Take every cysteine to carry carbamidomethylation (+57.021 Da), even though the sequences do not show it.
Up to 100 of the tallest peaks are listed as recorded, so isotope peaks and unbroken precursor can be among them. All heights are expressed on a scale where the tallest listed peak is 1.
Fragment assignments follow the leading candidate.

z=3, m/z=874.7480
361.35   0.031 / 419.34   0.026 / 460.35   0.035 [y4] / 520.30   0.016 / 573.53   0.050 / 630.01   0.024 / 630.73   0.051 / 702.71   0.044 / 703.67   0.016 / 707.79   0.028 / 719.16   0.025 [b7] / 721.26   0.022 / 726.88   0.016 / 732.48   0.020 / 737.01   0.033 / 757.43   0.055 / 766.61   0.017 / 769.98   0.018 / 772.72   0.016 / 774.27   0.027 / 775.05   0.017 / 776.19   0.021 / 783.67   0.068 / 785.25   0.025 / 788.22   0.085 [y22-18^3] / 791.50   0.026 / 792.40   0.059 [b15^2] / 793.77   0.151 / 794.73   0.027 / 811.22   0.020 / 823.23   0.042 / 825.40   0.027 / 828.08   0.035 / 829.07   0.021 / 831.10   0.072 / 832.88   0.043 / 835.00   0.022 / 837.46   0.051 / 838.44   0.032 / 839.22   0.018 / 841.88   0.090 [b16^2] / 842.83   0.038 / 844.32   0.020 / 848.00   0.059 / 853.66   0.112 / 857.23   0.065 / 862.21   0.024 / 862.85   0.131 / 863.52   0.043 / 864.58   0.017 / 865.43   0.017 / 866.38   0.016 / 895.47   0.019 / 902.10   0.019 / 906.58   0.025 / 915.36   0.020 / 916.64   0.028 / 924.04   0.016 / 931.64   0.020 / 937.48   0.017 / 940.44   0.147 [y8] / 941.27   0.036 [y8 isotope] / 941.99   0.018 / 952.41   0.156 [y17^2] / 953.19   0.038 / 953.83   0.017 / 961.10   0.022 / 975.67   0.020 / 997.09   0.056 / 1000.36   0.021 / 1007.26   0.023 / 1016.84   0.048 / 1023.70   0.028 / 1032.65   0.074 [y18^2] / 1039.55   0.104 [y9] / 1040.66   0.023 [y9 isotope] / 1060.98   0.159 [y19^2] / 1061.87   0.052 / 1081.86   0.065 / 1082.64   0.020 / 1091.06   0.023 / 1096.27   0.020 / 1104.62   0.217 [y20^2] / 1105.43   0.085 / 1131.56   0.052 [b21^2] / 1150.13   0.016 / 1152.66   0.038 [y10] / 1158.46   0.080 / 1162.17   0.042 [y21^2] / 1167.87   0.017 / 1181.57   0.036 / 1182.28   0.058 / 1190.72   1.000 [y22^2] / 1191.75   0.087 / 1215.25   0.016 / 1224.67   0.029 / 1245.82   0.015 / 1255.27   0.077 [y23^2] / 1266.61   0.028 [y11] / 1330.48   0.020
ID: IEGDSGCGTTLQHNLVM[Oxidation]YGIVADR
Probability: 0.99
Modified residues: oxidation on M17
Molecular formula: C109H176N32O39S2
Order not shown by the fragments: G8-H13, M17-I20, A22-R24

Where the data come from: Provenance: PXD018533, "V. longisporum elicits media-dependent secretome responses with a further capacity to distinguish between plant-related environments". Sample organism: Verticillium longisporum. The enzyme used for digestion was trypsin. Fragmentation: CID; instrument: LTQ Orbitrap Velos. Expect fragment mass errors of up to 0.5 m/z.